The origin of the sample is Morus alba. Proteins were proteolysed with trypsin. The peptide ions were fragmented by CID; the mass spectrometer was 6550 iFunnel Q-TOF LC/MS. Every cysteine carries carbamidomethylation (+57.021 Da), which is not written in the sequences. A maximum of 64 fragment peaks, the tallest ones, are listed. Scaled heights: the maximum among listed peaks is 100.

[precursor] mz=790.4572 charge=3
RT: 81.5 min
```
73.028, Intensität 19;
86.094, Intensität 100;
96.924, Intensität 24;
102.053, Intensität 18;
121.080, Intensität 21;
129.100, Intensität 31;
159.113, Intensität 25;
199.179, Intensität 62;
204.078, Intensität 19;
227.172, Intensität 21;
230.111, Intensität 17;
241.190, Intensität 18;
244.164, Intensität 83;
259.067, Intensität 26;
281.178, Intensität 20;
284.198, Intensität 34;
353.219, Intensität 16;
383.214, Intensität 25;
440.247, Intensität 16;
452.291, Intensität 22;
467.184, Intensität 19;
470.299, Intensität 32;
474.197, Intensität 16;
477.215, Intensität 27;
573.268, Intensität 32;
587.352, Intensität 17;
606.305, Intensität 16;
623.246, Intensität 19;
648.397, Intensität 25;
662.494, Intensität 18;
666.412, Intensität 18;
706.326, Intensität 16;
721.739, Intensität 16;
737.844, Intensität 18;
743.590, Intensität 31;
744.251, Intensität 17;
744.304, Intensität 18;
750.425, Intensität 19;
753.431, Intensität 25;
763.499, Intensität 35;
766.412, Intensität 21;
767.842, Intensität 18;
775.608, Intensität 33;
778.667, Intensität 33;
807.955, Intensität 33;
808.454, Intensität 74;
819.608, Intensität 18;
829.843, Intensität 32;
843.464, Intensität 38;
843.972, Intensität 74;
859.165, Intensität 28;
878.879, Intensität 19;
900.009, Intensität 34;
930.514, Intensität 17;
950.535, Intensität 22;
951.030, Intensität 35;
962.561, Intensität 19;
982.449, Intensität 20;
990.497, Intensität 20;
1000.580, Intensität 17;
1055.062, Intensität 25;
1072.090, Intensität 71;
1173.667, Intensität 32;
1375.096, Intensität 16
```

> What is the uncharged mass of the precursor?
Taking the proton mass 1.00728 off the m/z and then multiplying by 3 gives 2368.350 Da.

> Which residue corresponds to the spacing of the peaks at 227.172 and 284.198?
Observed 57.026, residue mass 57.021, matched to glycine (G).

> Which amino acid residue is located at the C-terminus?
Residue: lysine (K).

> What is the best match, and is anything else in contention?
LLGSVTIAN(+0.98)GGVLPNIHQNLLPK [0.95]

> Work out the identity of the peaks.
{"imm. L/I": 86.09, "y1-18": 129.10, "a2": 199.18, "b2": 227.17, "y2": 244.16, "b3": 284.20, "b4-18": 353.22, "b5-18": 452.29, "b5": 470.30, "y10(2+)": 587.35, "b7-18": 666.41, "y14(2+)": 750.43, "y15(2+)": 807.96, "y16(2+)": 843.46, "y16(2+) 13C": 843.97, "y17(2+)": 900.01, "b19(2+)": 950.54, "b19(2+) 13C": 951.03, "y8": 962.56, "b21-17(2+)": 1055.06, "y21(2+)": 1072.09, "y10": 1173.67}

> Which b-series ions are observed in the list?
b2, b3, b5 and b19.

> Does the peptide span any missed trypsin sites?
None.

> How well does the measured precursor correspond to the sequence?
+0.8 ppm, based on a calculated m/z of 790.4566.